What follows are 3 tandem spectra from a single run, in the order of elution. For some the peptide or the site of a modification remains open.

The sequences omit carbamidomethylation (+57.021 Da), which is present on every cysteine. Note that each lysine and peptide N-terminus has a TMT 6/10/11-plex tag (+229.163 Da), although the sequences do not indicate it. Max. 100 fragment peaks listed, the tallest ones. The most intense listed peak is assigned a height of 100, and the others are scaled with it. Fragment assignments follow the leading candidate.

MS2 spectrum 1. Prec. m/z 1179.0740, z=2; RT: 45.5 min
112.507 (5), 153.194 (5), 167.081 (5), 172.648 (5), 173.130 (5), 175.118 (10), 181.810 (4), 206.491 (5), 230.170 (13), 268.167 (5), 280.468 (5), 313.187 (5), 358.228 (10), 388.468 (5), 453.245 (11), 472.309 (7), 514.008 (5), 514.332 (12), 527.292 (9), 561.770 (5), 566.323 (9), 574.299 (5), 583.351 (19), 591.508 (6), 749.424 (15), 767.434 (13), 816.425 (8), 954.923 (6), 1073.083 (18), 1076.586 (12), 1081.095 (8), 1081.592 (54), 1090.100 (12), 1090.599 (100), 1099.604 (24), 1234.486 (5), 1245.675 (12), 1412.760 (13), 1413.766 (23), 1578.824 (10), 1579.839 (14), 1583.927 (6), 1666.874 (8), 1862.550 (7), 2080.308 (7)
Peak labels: 175.118 is y1 +R; 527.292 is y5; 1076.586 is y12; 1412.760 is y16; 358.228 is b1 +Q; 514.332 is b2 +R; 453.245 is y4-NH3; 1578.824 is y18-H3PO4; 583.351 is b3-H3PO4; 230.170 is cleaved tag; 1579.839 is y18-H3PO4 iso1
Call: QRS(+79.97)PS(+79.97)PAPAPAPAAAAGPPTR
Probability: 90%
Runners-up: n/a
PTMs: phosphorylation on S3 and phosphorylation on S5
Precursor error: +1.8 ppm
Explained intensity: 24%
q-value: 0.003
Source protein: Splicing factor, arginine/serine-rich 19 (SCAF1, Q9H7N4)

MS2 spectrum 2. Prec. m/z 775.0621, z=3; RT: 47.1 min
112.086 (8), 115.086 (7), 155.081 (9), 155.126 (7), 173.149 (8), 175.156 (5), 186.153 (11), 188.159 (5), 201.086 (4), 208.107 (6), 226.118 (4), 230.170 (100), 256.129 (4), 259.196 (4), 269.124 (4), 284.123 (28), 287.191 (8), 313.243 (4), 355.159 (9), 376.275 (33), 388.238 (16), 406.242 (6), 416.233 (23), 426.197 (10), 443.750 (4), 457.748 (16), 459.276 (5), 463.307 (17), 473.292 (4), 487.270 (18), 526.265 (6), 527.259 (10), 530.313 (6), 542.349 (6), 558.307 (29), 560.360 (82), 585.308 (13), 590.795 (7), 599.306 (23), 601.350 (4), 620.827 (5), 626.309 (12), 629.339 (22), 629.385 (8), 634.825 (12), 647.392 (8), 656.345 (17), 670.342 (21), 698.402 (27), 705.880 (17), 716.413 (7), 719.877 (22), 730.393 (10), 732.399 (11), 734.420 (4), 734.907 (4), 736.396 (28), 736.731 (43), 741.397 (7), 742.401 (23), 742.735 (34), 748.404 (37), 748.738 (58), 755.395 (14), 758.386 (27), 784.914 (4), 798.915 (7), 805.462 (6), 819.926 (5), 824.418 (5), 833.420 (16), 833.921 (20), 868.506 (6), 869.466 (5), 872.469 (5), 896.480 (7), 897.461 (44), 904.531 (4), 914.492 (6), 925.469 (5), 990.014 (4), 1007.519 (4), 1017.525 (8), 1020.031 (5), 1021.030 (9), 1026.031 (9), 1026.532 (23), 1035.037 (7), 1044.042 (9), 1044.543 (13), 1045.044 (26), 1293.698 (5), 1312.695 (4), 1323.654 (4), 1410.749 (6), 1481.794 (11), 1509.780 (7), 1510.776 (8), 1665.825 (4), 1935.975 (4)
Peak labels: 376.275 is y1 +K; 463.307 is y2 +S; 560.360 is y3 +P; 287.191 is b1 +G; 416.233 is b2 +E; 487.270 is b3 +A; 558.307 is b4 +A; 629.339 is b5 +A; 758.386 is b6 +E; 914.492 is b7 +R; 457.748 is b7 2+; 599.306 is b10 2+ +PGE; 634.825 is b11 2+ +A; 670.342 is b12 2+ +A; 719.877 is b13 2+ +V; 1509.780 is b14 +A; 755.395 is b14 2+; 798.915 is b15 2+ +S; 542.349 is y3-H2O; 629.385 is y4-H3PO4; 716.413 is y5-H3PO4; 896.480 is b7-H2O; 897.461 is b7-NH3; 590.795 is b10-NH3 2+; 626.309 is b11-NH3 2+; 1665.825 is b16-H3PO4; 833.420 is b16-H3PO4 2+; 925.469 is b18-H3PO4 2+; 259.196 is a1; 388.238 is a2; 459.276 is a3; 530.313 is a4; 601.350 is a5; 730.393 is a6; 1481.794 is a14; 742.401 is precursor-H3PO4 3+; 155.081 is int(PG); 201.086 is int(EA); 284.123 is int(PGE); 355.159 is int(PGEA); 426.197 is int(PGEAA); 112.086 is immonium R-NH3; 230.170 is cleaved tag; 742.735 is precursor-H3PO4 3+ iso1; 833.921 is b16-H3PO4 2+ iso1; 1510.776 is b14 iso1
Call: GEAAAERPGEAAVASS(+79.97)PSK
Probability: 65%
Runners-up: GEAAAERPGEAAVAS(+79.97)SPSK, probability 35%
Same sequence; the site is what is uncertain.
Source protein: Myristoylated alanine-rich C-kinase substrate (MARCKS, P29966)

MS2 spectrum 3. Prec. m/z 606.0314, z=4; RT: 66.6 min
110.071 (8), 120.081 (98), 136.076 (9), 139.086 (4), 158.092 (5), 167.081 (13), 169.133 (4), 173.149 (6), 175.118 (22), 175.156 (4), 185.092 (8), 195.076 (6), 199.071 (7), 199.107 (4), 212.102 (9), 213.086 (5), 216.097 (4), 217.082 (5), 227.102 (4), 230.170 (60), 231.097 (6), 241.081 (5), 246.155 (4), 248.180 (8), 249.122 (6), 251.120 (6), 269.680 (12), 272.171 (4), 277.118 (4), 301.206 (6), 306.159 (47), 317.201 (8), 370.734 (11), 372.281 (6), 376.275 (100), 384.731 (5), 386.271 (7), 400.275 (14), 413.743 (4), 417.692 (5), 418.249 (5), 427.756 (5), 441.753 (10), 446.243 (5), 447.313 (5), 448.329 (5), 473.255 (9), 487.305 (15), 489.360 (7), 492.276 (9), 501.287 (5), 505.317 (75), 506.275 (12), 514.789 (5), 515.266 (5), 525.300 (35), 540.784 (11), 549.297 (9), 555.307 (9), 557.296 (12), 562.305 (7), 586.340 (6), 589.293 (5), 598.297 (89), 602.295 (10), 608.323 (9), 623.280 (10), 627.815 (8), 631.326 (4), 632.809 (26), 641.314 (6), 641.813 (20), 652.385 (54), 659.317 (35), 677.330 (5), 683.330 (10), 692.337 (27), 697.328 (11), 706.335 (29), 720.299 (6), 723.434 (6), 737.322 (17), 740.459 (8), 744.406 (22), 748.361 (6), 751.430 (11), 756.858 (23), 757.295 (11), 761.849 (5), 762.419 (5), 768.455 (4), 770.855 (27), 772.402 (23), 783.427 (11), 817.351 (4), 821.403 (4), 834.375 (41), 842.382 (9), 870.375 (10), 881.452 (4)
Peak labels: 376.275 is y1 +K; 505.317 is y2 +E; 652.385 is y3 +F; 783.427 is y4 +M; 386.271 is b1 +R; 768.455 is b5; 384.731 is b5 2+; 441.753 is b7 2+ +GG; 506.275 is b8 2+ +E; 487.305 is y2-H2O; 555.307 is b3-NH3; 751.430 is b5-NH3; 540.784 is b9-H3PO4 2+; 598.297 is b10-H3PO4 2+; 641.813 is b11-H3PO4 2+; 706.335 is b12-H3PO4 2+; 770.855 is b13-H3PO4 2+; 740.459 is a5; 199.071 is int(SE-H2O); 217.082 is int(SE); 249.122 is int(FE-CO); 277.118 is int(FE); 120.081 is immonium F; 230.170 is cleaved tag
Call: REGPVGGES(+79.97)DSEEMFEK
Probability: 98%
Runners-up: n/a
PTMs: phosphorylation on S9
Precursor error: -0.3 ppm
Explained intensity: 47%
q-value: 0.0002
Source protein: Microtubule cross-linking factor 1 (MTCL1, Q9Y4B5)

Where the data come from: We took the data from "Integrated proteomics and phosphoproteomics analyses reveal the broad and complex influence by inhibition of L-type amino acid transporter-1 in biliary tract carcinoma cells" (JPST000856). Sample source (organism): Homo sapiens. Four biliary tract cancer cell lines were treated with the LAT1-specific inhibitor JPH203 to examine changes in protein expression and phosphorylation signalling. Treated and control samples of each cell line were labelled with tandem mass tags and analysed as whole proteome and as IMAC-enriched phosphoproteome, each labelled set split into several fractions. Experimental condition: strain: HuCCT1; material: biliary tract cancer cells; extract: IMAC phosphopeptide enrichment. Cleavage enzyme: trypsin. Mass spectrometer: Q Exactive.